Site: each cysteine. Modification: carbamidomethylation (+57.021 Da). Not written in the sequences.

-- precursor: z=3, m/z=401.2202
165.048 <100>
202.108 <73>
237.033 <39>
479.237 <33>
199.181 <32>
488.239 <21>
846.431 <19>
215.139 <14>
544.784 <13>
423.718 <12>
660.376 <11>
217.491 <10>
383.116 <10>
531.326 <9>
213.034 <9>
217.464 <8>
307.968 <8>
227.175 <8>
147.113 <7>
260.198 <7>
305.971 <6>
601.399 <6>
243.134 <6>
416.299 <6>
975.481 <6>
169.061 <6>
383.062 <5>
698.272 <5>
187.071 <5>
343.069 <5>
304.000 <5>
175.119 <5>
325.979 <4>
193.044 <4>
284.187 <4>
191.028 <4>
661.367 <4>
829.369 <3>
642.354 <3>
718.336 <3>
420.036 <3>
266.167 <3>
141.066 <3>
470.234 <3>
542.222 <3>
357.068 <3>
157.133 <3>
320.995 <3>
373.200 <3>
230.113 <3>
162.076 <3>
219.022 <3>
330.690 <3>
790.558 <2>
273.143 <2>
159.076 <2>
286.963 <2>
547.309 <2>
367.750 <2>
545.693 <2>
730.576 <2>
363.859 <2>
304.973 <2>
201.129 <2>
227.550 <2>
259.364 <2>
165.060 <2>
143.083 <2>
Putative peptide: LLEGEEDRLK (99%)
Chemical formula: C51H88N14O19; Precursor error: +3.1 ppm; Intensity explained: 32%; Taxon: Danio rerio; Observed mass: 1200.639 Da
Labelled peaks: 147.113: y1; 199.181: a2; 227.175: b2; 260.198: y2; 266.167: y4(2+); 330.690: y5(2+); 416.299: y3; 423.718: y7(2+); 479.237: y8-18(2+); 488.239: y8(2+); 531.326: y4; 544.784: y9(2+); 642.354: y5-18; 660.376: y5; 846.431: y7; 975.481: y8

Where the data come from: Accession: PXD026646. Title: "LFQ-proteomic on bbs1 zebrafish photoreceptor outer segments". The sample derives from Danio rerio. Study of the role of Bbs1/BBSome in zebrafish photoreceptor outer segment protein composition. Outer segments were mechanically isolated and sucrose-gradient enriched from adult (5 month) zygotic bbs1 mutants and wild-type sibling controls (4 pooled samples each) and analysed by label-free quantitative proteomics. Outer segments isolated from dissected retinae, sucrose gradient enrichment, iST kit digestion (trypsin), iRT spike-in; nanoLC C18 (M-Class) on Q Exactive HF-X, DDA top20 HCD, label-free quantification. The peptides come from proteins digested with trypsin. The experiment used HCD for fragmentation.